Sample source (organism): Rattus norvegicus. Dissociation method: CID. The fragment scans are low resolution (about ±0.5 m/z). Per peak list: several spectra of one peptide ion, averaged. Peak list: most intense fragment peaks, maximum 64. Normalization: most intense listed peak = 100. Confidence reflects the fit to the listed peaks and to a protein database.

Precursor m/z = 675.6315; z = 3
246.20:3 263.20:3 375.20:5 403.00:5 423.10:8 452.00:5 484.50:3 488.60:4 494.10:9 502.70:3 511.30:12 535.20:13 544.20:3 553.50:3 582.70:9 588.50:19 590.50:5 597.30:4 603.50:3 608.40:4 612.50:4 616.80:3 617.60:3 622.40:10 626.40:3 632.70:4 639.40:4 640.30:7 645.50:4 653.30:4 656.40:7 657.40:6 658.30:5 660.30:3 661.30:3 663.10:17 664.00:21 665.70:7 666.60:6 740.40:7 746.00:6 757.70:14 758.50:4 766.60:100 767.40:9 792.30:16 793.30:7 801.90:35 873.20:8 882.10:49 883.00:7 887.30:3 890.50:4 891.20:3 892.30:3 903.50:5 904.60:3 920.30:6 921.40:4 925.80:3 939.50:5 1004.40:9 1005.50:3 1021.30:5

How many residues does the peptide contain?
17 amino acid residues.

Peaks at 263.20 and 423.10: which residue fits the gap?
Between the peaks lies a gap of 159.90, matching cysteine (C) with carbamidomethylation, for which the residue mass is 160.03.

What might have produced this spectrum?
FDC[Carbamidomethyl]APDKGITQEQC[Carbamidomethyl]EAR
ID confidence: 99%

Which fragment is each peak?
246.20 is y2+, 263.20 is b2+, 375.20 is y3+, 423.10 is b3+, 494.10 is b4+, 511.30 is y8++, 535.20 is y4+, 588.50 is y15+++, 660.30 is y11++, 663.10 is y5+, 766.60 is y13++, 792.30 is y6+, 793.30 is y6+ 13C, 801.90 is y14++, 882.10 is y15++, 890.50 is b15++, 920.30 is y7+, 921.40 is y7+ 13C, 925.80 is b16++, 939.50 is y16++, 1004.40 is b9+, 1005.50 is b9+ 13C, 1021.30 is y8+

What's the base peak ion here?
That peak, m/z 766.60, is y13++: the last 13 residues (PDKGITQEQCEAR), charge 2+.

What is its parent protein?
Lysosomal alpha-glucosidase (Gaa, Q6P7A9), residues 90 to 106.